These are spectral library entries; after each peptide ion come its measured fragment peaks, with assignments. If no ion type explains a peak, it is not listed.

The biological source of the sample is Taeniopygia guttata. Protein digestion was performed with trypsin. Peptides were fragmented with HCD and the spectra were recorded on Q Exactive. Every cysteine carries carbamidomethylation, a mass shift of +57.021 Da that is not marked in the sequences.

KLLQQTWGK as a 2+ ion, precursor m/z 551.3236
84.045	1	Imm-Q-NH3
84.081	100	Imm-K-NH3
86.097	14	Imm-L/I
101.071	2	Imm-Q
101.108	12	a1
129.102	95	y1-H2O
130.086	10	y1-NH3
147.112	18	y1
159.091	8	Imm-W
186.123	7	y2-H2O
204.134	18	y2
214.190	2	a2
224.175	5	b2-H2O
225.159	2	b2-NH3
242.185	4	b2
355.272	2	b3
390.213	7	y3
471.255	2	LQQT internal
491.260	7	y4
602.294	2	y5-NH3
619.319	4	y5
730.356	2	y6-NH3
747.375	8	y6
860.462	21	y7
973.549	12	y8
Est. probability: 0.99

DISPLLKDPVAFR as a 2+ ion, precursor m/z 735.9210
120.081	21	Imm-F
157.097	8	SP-CO internal
171.113	6	VA internal
175.119	24	y1
183.149	32	PL-CO internal
185.092	11	SP internal
197.127	3	PV internal
199.180	29	LL-CO internal
201.123	60	a2
211.144	36	PL internal
227.175	37	LL internal
229.118	41	b2
242.186	8	LK internal
280.167	5	ISP-H2O internal
298.141	4	b3-H2O
298.176	18	ISP internal
316.151	12	b3
324.228	13	PLL internal
393.228	3	y3
395.193	3	b4-H2O
411.260	4	ISPL internal
413.203	10	b4
526.286	8	b5
567.348	8	PLLKD internal
578.348	12	y10(2+)
589.346	100	y5
621.861	3	y11(2+)
704.374	28	y6
832.469	43	y7
882.489	12	b8
945.552	23	y8
1058.636	9	y9
1155.685	26	y10
1242.707	9	y11
Est. probability: 0.99

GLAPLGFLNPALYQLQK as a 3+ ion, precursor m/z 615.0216
129.102	25	y1-H2O
130.086	19	y1-NH3
136.076	33	Imm-Y
141.102	18	AP-CO internal
143.118	100	a2
147.112	26	y1
169.097	23	AP internal
171.113	97	b2
183.149	25	PL-CO internal
200.138	25	LN-CO internal
211.143	15	PL internal
228.133	15	LN internal
242.149	31	b3
257.160	5	y2-H2O
258.144	16	y2-NH3
268.165	21	PLG internal
275.170	11	y2
282.181	11	LAP internal
292.128	17	YQ internal
388.254	21	y3
405.213	12	LYQ internal
415.230	21	PLGF internal
516.313	11	y4
528.316	14	PLGFL internal
642.362	23	PLGFLN internal
679.376	33	y5
792.460	43	y6
863.496	15	y7
960.555	43	y8
1074.596	10	y9
Est. probability: 0.99

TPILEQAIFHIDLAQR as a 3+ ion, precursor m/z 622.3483
171.113	100	a2
175.119	70	y1
199.108	64	b2
294.181	19	b3-H2O
312.192	46	b3
313.189	19	QAI internal
371.193	23	LEQ internal
374.215	17	y3
426.738	19	y7(2+)
442.229	39	LEQA internal
487.302	61	y4
602.326	69	y5
715.410	66	y6
777.426	40	y13(2+)
852.470	81	y7
999.534	94	y8
1112.620	29	y9
1183.649	22	y10
Est. probability: 0.99